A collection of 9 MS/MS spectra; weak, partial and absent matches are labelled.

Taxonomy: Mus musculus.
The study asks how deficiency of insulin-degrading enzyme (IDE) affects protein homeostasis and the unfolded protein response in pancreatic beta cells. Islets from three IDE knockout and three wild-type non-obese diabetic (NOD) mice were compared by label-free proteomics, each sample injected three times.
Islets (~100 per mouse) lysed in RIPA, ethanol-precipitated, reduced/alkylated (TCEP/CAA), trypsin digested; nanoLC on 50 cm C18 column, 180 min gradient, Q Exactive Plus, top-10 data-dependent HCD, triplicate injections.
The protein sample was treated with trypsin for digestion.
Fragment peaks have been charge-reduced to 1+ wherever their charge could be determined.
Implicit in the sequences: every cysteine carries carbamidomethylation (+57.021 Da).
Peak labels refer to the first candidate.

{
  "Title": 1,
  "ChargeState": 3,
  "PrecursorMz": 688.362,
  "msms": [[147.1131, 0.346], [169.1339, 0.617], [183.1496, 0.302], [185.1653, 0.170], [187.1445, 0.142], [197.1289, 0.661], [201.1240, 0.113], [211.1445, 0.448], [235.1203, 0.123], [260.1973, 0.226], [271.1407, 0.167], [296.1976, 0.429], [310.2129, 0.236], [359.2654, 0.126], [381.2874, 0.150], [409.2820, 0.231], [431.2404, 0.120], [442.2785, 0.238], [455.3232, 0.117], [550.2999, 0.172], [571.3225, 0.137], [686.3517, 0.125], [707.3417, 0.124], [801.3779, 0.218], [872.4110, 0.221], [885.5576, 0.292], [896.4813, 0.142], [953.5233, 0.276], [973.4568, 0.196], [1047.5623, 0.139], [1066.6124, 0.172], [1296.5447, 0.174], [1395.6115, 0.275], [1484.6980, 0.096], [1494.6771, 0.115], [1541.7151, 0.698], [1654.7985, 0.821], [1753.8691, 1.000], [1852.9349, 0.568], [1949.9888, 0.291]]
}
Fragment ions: 147.1131 -> y(1), 260.1973 -> y(2), 359.2654 -> y(3), 1484.6980 -> y(13), 1541.7151 -> y(14), 1654.7985 -> y(15), 1753.8691 -> y(16), 1852.9349 -> y(17), 1949.9888 -> y(18), 211.1445 -> b(2), 310.2129 -> b(3), 409.2820 -> b(4), 183.1496 -> a(2), 381.2874 -> a(4), 169.1339 -> internal PV-CO, 197.1289 -> internal PV, 296.1976 -> internal PVV
Leading candidate: LPVVIGGLLDVDCSEDVIK with a sodium ion in place of a proton (+21.982 Da); the site is not settled [fairly high, 90%]

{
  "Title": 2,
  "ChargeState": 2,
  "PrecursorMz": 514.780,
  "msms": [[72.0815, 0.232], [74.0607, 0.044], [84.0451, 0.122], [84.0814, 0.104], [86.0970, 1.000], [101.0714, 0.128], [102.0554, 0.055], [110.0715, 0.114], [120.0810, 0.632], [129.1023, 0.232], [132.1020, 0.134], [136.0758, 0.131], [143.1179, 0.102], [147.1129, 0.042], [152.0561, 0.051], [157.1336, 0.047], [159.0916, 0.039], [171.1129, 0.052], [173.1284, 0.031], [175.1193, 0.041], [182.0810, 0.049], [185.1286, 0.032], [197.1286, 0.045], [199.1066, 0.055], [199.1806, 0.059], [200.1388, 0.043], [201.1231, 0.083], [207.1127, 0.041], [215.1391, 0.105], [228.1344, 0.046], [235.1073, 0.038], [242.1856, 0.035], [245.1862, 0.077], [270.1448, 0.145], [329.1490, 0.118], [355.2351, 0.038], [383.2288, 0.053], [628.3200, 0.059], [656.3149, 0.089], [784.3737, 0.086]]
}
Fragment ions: 132.1020 -> y(1), 245.1862 -> y(2), 235.1073 -> b(2), 656.3149 -> b(6), 784.3737 -> b(7), 355.2351 -> y(3)-H2O, 207.1127 -> a(2), 628.3200 -> a(6), 200.1388 -> internal VQ-CO, 228.1344 -> internal VQ, 72.0815 -> imm V, 84.0451 -> imm Q-NH3, 86.0970 -> imm L/I, 101.0714 -> imm Q, 110.0715 -> imm H, 120.0810 -> imm F
Leading candidate: FSHQGVQLI [low, 55%]

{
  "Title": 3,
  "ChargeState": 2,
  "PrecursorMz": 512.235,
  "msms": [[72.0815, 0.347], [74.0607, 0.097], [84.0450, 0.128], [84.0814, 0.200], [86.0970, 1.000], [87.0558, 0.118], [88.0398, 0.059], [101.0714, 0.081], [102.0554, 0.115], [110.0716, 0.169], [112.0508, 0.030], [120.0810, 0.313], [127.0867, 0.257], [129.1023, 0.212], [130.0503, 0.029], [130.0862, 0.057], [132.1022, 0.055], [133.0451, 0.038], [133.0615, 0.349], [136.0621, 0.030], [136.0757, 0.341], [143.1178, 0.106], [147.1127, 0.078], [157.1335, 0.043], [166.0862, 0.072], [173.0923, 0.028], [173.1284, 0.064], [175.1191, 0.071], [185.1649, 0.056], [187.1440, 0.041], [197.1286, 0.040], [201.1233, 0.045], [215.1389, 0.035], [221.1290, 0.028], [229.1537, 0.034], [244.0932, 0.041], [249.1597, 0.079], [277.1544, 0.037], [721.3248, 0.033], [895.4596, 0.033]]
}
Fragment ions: nothing assigned
Leading candidate: unidentified

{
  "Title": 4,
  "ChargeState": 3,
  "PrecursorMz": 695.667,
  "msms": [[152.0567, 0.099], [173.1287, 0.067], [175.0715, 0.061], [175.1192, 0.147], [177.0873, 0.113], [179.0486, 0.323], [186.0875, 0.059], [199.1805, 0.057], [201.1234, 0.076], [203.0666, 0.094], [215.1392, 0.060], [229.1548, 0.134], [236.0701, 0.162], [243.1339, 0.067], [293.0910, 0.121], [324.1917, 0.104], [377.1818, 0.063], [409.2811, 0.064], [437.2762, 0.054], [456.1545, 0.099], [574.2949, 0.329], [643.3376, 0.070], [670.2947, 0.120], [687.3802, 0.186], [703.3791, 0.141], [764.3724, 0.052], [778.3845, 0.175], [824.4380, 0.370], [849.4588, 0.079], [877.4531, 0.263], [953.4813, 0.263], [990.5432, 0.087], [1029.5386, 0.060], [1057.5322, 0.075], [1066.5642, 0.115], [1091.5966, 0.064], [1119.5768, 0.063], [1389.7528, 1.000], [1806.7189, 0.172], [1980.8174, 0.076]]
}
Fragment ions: 177.0873 -> y(2), 778.3845 -> b(7), 877.4531 -> b(8), 990.5432 -> b(9), 1119.5768 -> b(10), 849.4588 -> a(8)
Leading candidate: LGEHNINVLEGNEQFVDSA [fairly high, 90%]
Share of listed intensity explained: 13% | From protein: Anionic trypsin-2 (Prss2, P07146) | Cleavage: one end was not made by the enzyme

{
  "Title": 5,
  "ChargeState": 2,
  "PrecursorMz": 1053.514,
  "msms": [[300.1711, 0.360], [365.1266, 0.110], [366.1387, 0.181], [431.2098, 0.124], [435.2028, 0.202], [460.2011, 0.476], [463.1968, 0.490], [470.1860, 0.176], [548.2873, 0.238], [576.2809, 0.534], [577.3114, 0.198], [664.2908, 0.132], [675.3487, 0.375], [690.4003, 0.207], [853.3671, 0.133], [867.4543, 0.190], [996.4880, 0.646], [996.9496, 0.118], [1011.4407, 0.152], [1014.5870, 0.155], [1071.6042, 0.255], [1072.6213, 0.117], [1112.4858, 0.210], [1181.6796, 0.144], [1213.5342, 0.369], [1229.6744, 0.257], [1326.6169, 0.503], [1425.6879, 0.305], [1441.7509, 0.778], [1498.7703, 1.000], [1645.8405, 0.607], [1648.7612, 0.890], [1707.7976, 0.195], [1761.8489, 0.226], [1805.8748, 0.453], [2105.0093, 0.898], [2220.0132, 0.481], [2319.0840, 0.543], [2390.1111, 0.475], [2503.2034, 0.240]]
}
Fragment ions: 690.4003 -> y(6), 1014.5870 -> y(9), 1071.6042 -> y(10), 1229.6744 -> y(12), 1441.7509 -> y(14), 1498.7703 -> y(15), 1645.8405 -> y(16), 1805.8748 -> y(17), 996.4880 -> y(18)^2, 300.1711 -> b(2), 460.2011 -> b(3), 664.2908 -> b(5), 365.1266 -> internal CFG
Leading candidate: IWCFGPDGTGPNILTDITK selected as M+1 [fairly high, 85%]
Share of listed intensity explained: 38% | From protein: Elongation factor 2 (Eef2, P58252)

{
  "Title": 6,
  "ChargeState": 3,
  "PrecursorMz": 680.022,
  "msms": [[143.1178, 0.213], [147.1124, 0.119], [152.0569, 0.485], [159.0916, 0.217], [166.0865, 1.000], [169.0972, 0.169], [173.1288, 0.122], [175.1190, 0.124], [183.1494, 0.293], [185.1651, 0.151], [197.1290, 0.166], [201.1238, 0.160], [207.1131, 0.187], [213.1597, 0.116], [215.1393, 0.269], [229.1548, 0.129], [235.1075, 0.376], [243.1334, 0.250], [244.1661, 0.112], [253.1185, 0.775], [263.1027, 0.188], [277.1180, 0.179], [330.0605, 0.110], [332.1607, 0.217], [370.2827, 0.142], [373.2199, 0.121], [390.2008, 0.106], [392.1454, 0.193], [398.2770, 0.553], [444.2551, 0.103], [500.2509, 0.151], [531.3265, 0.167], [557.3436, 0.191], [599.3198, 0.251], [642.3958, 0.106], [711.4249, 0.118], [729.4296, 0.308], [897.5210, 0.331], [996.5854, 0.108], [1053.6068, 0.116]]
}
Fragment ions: 166.0865 -> y(1), 253.1185 -> y(2), 398.2770 -> b(4), 642.3958 -> b(6), 729.4296 -> b(7), 897.5210 -> b(9), 996.5854 -> b(10), 1053.6068 -> b(11), 235.1075 -> y(2)-H2O, 711.4249 -> b(7)-H2O, 370.2827 -> a(4), 169.0972 -> internal PA, 197.1290 -> internal VP, 215.1393 -> internal EL-CO, 243.1334 -> internal EL, 263.1027 -> internal DF, 277.1180 -> internal FE, 332.1607 -> internal PFS, 390.2008 -> internal FEL, 392.1454 -> internal DFE, 500.2509 -> internal PFSPA, 599.3198 -> internal PFSPAV
Leading candidate: KVAVPFSPAVGVDFELESF [fairly high, 90%]
Share of listed intensity explained: 66% | From protein: Carboxypeptidase E (Cpe, Q00493) | Cleavage: one end was not made by the enzyme

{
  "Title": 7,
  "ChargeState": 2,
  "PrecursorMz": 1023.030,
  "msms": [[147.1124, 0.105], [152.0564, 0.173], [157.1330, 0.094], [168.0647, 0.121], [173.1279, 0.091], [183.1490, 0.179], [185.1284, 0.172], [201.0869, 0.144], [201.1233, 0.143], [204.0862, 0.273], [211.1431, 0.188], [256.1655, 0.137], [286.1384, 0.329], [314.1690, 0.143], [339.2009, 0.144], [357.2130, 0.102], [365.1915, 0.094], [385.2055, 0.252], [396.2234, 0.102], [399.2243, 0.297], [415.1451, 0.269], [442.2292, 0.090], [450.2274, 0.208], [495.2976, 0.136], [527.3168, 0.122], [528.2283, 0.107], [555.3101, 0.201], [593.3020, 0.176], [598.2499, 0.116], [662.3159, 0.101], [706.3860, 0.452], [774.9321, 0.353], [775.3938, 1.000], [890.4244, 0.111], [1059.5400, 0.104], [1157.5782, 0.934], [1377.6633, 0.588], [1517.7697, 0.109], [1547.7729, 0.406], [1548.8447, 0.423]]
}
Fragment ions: nothing assigned
Leading candidate: none found

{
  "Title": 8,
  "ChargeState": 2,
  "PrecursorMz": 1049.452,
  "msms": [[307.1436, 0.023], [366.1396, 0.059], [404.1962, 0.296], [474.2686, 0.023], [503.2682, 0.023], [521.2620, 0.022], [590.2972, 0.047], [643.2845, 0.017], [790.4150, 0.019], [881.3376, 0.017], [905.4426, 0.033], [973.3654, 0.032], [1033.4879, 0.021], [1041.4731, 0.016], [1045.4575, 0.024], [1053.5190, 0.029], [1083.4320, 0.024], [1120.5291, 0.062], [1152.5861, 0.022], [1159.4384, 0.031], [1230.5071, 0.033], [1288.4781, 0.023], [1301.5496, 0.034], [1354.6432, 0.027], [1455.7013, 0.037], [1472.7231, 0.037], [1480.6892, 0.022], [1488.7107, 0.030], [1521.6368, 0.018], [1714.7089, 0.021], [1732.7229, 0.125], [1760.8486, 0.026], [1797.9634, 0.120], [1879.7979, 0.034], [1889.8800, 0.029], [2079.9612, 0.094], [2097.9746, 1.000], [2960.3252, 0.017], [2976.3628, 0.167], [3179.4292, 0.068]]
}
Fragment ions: 881.3376 -> y(8), 1083.4320 -> y(10), 1230.5071 -> y(11), 1301.5496 -> y(12), 1521.6368 -> y(14), 1732.7229 -> y(16), 1879.7979 -> y(17), 1714.7089 -> y(16)-H2O
Leading candidate: AFFPNGYAFTTGSDDATCR [fairly high, 90%]
Share of listed intensity explained: 11% | From protein: Guanine nucleotide-binding protein G(I)/G(S)/G(T) subunit beta-2 (Gnb2, P62880) | Cleavage: one end was not made by the enzyme

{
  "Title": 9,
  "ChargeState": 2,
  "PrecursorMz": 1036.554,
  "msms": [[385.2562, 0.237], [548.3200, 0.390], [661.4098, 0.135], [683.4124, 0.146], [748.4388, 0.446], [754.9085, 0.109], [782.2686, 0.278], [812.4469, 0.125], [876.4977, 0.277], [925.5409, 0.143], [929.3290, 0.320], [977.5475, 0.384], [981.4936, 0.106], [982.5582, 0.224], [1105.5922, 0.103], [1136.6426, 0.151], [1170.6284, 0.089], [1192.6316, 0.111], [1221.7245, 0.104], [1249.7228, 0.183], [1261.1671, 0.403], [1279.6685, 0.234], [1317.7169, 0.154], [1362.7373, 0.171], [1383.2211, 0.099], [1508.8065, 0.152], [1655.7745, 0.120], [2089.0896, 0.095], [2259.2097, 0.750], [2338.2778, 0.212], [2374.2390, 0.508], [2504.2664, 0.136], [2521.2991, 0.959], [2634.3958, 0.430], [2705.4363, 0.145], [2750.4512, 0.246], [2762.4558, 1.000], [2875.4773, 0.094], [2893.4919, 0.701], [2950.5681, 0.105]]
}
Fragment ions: 683.4124 -> b(7), 812.4469 -> b(8), 925.5409 -> b(9), 982.5582 -> b(10), 1136.6426 -> b(12), 1249.7228 -> b(13), 1508.8065 -> b(16), 754.9085 -> b(16)^2, 1362.7373 -> b(14)-H2O, 1221.7245 -> a(13)
Leading candidate: TGKPLSVELGPGIMGAIFDGI [fairly high, 90%]
Share of listed intensity explained: 14% | From protein: V-type proton ATPase catalytic subunit A (Atp6v1a, P50516) | Cleavage: one end was not made by the enzyme